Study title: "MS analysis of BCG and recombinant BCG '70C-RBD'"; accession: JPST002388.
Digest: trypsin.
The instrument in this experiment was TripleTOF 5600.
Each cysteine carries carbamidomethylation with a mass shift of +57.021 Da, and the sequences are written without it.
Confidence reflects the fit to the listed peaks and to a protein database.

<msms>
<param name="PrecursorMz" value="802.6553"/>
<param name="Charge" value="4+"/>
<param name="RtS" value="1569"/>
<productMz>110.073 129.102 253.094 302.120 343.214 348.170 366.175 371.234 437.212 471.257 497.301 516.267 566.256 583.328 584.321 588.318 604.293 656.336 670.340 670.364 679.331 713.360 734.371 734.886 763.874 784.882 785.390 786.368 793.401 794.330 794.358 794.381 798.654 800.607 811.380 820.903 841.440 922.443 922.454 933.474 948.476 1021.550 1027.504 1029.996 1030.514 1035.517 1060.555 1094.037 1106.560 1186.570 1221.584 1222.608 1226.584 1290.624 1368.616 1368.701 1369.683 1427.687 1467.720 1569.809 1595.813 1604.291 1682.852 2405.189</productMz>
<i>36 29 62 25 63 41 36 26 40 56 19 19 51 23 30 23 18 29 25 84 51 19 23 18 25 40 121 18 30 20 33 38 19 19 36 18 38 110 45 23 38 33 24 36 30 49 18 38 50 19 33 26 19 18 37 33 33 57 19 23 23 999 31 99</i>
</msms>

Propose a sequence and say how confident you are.
HDLAELDKVGAYDVITVFDAIHDQAQPAR
How sure: very high

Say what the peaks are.
parent(2+) (1604.291); y7 (785.390); y8 (922.443); b22-H2O (2405.189); y6 (670.364); y3 (343.214); b2 (253.094); b13 (1427.687); y4 (471.257); b5 (566.256); b6 (679.331); y10 (1106.560); y9 (1035.517); b8 (922.454); b3-H2O (348.170); b4 (437.212); y14(2+) (784.882); y15(2+) (841.440); y20(2+) (1094.037); y17(2+) (948.476); Imm-H (110.073); b3 (366.175); b15-H2O(2+) (811.380); y18(2+) (1029.996); y12 (1368.701); b7 (794.358); b9 (1021.550); y11 (1221.584); y12 isotope (1369.683); y18(2+) isotope (1030.514); b14(2+) (763.874); y13(2+) (734.371); y13 (1467.720); y13(2+) isotope (734.886); b10-H2O (1060.555)

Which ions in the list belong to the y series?
y3, y4, y6, y7, y8, y9, y10, y11, y12, y13, y14, y15, y17, y18 and y20.

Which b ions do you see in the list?
b2, b3, b4, b5, b6, b7, b8, b9, b13 and b14.

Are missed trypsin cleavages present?
The sequence shows 1: after K8.